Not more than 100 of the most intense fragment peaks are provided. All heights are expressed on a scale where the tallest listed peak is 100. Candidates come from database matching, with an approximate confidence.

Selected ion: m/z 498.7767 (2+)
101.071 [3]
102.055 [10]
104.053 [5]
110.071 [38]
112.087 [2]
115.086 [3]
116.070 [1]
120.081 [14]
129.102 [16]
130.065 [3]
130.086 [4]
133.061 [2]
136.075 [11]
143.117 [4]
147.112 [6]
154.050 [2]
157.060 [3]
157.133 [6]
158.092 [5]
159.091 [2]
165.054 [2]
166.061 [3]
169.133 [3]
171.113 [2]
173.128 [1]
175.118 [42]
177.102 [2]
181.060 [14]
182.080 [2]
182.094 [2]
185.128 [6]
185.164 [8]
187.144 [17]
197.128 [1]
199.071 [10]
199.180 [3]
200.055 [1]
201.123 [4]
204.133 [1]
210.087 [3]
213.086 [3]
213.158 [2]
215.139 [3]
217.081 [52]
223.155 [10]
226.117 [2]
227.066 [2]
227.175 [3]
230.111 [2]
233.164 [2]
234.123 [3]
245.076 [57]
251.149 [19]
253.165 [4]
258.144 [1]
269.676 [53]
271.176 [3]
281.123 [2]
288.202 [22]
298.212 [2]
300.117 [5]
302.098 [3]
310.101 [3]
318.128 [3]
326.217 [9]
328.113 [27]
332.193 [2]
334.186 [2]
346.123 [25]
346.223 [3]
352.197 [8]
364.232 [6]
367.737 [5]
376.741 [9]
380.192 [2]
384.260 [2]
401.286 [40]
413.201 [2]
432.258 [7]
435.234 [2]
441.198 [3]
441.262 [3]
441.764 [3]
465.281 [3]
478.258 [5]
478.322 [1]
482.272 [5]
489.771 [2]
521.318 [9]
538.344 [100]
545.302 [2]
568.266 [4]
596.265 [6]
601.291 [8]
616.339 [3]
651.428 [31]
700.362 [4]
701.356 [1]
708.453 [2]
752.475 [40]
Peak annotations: 175.118 [y1 +R], 288.202 [y2 +L], 401.286 [y3 +I], 538.344 [y4 +H], 269.676 [y4^2], 651.428 [y5 +I], 326.217 [y5^2], 752.475 [y6 +T], 376.741 [y6^2], 441.262 [y7^2 +E], 245.076 [b2 +DE], 346.123 [b3 +T], 596.265 [b5 +IH], 158.092 [y1-NH3], 271.176 [y2-NH3], 384.260 [y3-NH3], 521.318 [y4-NH3], 367.737 [y6-H2O^2], 432.258 [y7-H2O^2], 227.066 [b2-H2O], 328.113 [b3-H2O], 441.198 [b4-H2O], 217.081 [a2], 318.128 [a3], 489.771 [precursor-H2O^2], 187.144 [int. TI-CO], 197.128 [int. TI-H2O], 199.180 [int. IL-CO], 215.139 [int. TI], 223.155 [int. IH-CO], 227.175 [int. IL], 251.149 [int. IH], 334.186 [int. TIH-H2O], 352.197 [int. TIH], 364.232 [int. IHI], 465.281 [int. TIHI], 102.055 [imm E], 110.071 [imm H], 112.087 [imm R-NH3]
Match: DETIHILR
ID confidence: confident, 99%
PTMs: none
Elemental formula: C43H73N13O14
Precursor mass error: -1.1 ppm
Explained intensity: 74%
From protein: tRNA (cytosine(34)-C(5))-methyltransferase (Nsun2, Q9W4M9)
Position in protein: 662-669
Precursor neutral mass: 995.539 Da
Residues whose order the peaks leave open: none

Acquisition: This one is from Drosophila melanogaster. Enzymatic digestion was performed using trypsin. The fragmentation method was HCD, and the measurements were made on Q Exactive.